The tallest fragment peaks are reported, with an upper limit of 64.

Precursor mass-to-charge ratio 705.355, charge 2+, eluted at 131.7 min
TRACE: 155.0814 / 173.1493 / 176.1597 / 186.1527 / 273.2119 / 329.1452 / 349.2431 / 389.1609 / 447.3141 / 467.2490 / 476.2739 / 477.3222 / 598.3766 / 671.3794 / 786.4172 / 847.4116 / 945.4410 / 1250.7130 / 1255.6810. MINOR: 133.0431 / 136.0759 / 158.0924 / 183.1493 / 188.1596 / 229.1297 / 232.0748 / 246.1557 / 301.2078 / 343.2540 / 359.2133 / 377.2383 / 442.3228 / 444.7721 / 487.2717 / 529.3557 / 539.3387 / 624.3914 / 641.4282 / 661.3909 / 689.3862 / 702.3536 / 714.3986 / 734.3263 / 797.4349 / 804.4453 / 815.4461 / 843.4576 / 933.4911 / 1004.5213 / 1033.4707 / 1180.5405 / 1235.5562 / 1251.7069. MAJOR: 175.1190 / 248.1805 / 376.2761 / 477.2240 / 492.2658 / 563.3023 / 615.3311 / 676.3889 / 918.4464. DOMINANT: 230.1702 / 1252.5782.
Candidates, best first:
* [TMT6plex]-FDAIQEAC[Carbamidomethyl]AR	0.99
Calculated mass: 1408.6972 Da
Intensity explained: 47%
Bonds covered: 9 of 9
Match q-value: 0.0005
Peptide ends: one end was not made by the enzyme
Fragment annotation:
y1 +R 175.12
y2 +A 246.16
y4 +AC[Carbamidomethyl] 477.22
y6 +QE 734.33
y7 +I 847.41
y8 +A 918.45
y9 +D 1033.47
b1 +[TMT6plex]-F 377.24
b2 +D 492.27
b3 +A 563.30
b4 +I 676.39
b5 +Q 804.45
b6 +E 933.49
b7 +A 1004.52
y1-NH3 158.09
y2-NH3 229.13
y3-NH3 389.16
a1 349.24
int(QEA) 329.15
immonium C(cam) 133.04
intact tag 230.17

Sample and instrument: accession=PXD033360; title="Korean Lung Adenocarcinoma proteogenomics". In terms of species, the sample is from Homo sapiens. The sample: material: lung tissue; clinical group: never-smoker lung adenocarcinoma without EGFR or ALK alteration; extract: tryptic peptides, high-pH reversed-phase fraction, global proteome; fraction: 13. The digestion used trypsin. Precursors were fragmented using HCD; instrument: Q Exactive.